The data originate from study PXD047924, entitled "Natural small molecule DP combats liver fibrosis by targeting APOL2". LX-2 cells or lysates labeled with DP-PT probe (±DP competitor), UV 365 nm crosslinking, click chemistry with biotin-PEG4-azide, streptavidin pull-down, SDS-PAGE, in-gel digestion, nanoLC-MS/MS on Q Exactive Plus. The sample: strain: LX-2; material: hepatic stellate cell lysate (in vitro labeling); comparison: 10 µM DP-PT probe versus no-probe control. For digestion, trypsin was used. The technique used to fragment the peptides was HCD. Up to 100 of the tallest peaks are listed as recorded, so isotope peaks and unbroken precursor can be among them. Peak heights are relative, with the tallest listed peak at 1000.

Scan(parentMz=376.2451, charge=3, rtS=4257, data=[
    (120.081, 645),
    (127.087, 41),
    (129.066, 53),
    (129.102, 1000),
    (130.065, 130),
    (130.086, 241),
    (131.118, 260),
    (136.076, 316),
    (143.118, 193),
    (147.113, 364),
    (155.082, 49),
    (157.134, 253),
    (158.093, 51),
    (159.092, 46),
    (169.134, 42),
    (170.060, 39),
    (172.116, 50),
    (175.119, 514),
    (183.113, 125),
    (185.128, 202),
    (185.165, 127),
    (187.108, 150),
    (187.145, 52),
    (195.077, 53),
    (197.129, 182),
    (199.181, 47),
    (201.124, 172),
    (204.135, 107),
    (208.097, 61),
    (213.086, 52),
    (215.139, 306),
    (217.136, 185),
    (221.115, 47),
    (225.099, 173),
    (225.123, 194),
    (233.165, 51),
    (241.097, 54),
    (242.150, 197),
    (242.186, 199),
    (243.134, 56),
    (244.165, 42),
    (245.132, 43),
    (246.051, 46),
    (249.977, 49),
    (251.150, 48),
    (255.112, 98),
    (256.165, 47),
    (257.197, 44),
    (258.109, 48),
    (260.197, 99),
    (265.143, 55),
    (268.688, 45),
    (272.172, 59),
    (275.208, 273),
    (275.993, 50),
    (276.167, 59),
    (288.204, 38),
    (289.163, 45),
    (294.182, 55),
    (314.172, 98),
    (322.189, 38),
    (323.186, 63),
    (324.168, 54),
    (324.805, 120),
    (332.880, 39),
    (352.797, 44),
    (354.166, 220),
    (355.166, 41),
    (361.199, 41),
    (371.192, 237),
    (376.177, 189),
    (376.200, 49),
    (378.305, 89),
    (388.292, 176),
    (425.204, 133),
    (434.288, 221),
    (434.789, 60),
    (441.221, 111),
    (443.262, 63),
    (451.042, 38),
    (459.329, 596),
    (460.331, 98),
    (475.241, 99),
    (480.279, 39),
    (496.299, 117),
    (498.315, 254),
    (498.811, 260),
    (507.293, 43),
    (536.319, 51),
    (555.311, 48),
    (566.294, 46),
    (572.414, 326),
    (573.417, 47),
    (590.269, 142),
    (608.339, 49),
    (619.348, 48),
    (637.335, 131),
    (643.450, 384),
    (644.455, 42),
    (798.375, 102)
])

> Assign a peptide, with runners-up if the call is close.
1. LQELALALKK (confidence 0.99)

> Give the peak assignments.
y1-H2O at 129.102, y1-NH3 at 130.086, y1 at 147.113, b2-NH3 at 225.123, b2 at 242.150, internal ALA at 256.165, y2-H2O at 257.197, y2 at 275.208, internal ELA at 314.172, b3-NH3 at 354.166, b3 at 371.192, y3 at 388.292, y8-H2O(2+) at 434.288, y8-H2O(2+) isotope at 434.789, y4 at 459.329, y4 isotope at 460.331, y9-H2O(2+) at 498.315, y9-NH3(2+) at 498.811, b5 at 555.311, y5 at 572.414, y5 isotope at 573.417, y6 at 643.450, y6 isotope at 644.455

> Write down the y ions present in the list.
y1, y2, y3, y4, y5 and y6.